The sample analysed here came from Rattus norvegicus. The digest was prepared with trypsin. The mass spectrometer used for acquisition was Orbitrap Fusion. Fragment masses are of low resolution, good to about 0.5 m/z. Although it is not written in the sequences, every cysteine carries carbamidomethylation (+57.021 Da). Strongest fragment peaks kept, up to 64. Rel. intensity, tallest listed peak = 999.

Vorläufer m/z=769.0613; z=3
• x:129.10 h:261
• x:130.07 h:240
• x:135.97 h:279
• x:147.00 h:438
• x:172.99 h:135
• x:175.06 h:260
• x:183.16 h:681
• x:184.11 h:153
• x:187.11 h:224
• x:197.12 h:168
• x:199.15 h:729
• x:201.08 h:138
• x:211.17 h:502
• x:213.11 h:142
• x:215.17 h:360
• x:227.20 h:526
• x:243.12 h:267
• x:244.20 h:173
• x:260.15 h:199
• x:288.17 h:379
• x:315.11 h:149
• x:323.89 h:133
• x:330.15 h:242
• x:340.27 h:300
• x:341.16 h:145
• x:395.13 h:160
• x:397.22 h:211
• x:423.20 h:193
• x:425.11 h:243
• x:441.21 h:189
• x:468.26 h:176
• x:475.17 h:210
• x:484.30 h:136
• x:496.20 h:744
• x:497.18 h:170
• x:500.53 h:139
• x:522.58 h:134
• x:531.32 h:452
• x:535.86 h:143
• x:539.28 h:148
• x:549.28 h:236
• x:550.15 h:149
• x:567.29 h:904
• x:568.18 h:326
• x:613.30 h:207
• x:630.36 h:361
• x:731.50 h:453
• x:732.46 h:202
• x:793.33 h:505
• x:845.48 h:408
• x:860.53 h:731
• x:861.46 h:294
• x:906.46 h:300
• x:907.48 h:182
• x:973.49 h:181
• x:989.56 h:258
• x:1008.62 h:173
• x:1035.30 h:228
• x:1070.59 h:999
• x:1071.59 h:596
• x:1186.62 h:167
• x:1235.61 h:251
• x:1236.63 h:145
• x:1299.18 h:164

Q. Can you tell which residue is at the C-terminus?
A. Arginine, written R.

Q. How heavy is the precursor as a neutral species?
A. The value is 2304.162 Da, the product of (m/z − 1.00728) and 3.

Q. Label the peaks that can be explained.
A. 175.06 (y1 +R), 531.32 (y5), 630.36 (y6 +V), 731.50 (y7 +T), 860.53 (y8 +E), 973.49 (y9 +L), 1070.59 (y10 +P), 535.86 (y10^2+), 172.99 (b2 +TA), 425.11 (b4 +DH), 213.11 (b4^2+), 496.20 (b5 +A), 567.29 (b6 +A), 793.33 (b8 +PE), 906.46 (b9 +I), 1235.61 (b12 +TLD), 549.28 (b6-18), 989.56 (b10-18), 260.15 (a3), 468.26 (a5), 539.28 (a6), 288.17 (b3 or y2), 397.22 (b8^2+ or a4), 497.18 (b5 isotope), 568.18 (b6 isotope), 732.46 (y7 isotope), 861.46 (y8 isotope), 907.48 (b9 isotope), 1071.59 (y10 isotope), 1236.63 (b12 isotope)

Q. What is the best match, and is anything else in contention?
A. TADHAAPEITLDPLETVGGEIR, confident, 99%

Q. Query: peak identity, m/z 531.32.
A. The peak at m/z 531.32 belongs to y5, i.e. the last 5 residues (GGEIR), charge 1+.

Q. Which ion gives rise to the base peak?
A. The peak at m/z 1070.59 is assigned to y10, which represents the last 10 residues (PLETVGGEIR), charge 1+.